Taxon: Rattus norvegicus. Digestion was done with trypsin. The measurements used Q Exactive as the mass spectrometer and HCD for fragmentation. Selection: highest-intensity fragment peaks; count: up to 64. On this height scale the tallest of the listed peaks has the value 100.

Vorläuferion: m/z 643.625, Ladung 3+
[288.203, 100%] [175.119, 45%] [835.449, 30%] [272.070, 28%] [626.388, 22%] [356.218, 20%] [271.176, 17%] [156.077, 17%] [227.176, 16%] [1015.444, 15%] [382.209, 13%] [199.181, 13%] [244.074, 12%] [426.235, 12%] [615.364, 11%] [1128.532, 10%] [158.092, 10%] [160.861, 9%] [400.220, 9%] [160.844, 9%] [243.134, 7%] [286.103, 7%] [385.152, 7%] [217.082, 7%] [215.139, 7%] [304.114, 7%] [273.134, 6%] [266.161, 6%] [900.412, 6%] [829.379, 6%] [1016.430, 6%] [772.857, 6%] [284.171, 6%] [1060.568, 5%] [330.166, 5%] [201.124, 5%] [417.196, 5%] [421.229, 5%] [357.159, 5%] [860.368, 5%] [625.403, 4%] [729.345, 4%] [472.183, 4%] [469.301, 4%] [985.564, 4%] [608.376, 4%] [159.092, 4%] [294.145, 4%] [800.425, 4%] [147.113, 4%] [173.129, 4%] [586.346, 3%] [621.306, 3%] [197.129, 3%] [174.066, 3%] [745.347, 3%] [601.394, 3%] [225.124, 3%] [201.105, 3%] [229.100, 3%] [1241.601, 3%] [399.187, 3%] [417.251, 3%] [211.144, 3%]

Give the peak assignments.
156.077 -> y1, 284.171 -> y2, 421.229 -> y3, 829.379 -> y6, 900.412 -> y7, 1015.444 -> y8, 1128.532 -> y9, 1241.601 -> y10, 621.306 -> y10 2+, 729.345 -> y12 2+, 772.857 -> y13 2+, 272.070 -> b2, 385.152 -> b3, 472.183 -> b4, 266.161 -> y2-H2O, 244.074 -> a2, 357.159 -> a3, 286.103 -> internal SSE-H2O, 304.114 -> internal SSE, 330.166 -> internal SEL, 356.218 -> internal ELL, 417.196 -> internal LSSE

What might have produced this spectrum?
[Gln->pyro-Glu]-QC[Carbamidomethyl]LSSELLDAC[Carbamidomethyl]TFHKH
Reliability: firm, 99%